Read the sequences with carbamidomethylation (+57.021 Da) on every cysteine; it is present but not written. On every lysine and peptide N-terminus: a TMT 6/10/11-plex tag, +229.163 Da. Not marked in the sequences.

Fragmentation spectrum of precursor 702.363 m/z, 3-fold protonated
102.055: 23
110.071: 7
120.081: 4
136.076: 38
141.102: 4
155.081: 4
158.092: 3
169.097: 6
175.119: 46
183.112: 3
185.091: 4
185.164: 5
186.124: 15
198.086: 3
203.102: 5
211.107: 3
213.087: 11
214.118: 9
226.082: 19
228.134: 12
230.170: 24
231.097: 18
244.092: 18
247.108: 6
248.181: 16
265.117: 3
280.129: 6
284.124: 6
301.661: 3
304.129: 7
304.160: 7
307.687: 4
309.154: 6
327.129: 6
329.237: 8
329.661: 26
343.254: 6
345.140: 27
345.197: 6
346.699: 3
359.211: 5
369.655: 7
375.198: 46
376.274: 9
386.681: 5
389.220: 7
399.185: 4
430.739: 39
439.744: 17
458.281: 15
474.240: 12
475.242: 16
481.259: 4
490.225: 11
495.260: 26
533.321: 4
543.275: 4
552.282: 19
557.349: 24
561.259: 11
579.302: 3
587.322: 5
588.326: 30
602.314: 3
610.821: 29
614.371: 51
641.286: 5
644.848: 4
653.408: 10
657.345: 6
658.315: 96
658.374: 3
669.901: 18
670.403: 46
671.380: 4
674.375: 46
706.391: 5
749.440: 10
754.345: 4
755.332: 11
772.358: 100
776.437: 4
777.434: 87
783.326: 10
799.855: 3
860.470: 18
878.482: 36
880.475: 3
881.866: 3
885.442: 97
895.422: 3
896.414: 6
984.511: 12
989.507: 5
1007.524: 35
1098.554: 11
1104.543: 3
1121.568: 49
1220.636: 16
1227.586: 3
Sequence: VEVGYTENVINPADAER, probability 0.99
Explained intensity: 69%
Bond coverage: 16 of 16
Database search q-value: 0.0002
Precursor neutral mass: 2104.067 Da
Identified fragments:
mz,ion
102.055,imm. E
136.076,imm. Y
141.102,int. PA-CO
158.092,y1-NH3
169.097,int. PA
175.119,y1
186.124,int. NV-CO
203.102,int. TE-CO
213.087,int. TE-H2O
214.118,int. NV
226.082,int. EN-H2O
228.134,int. IN
230.170,cleaved tag
231.097,int. TE
244.092,int. EN
247.108,int. YT-H2O
265.117,int. YT
284.124,int. PAD
304.160,y2
327.129,int. TEN-H2O
329.237,b1
329.661,y6++
345.140,int. TEN
375.198,y3
386.681,y7++
458.281,b2
490.225,y4
557.349,b3
561.259,y5
614.371,b4
641.286,y6-NH3
658.315,y6
749.440,a5
754.345,y7-H2O
755.332,y7-NH3
772.358,y7
777.434,b5
860.470,b6-H2O
878.482,b6
885.442,y8
984.511,y9
989.507,b7-H2O
1007.524,b7
1098.554,y10
1104.543,b8-NH3
1121.568,b8
1220.636,b9
1227.586,y11

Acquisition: Sample: Oceanidesulfovibrio marinus. For digestion, trypsin was used. MS/MS on Q Exactive Plus, fragmentation by HCD.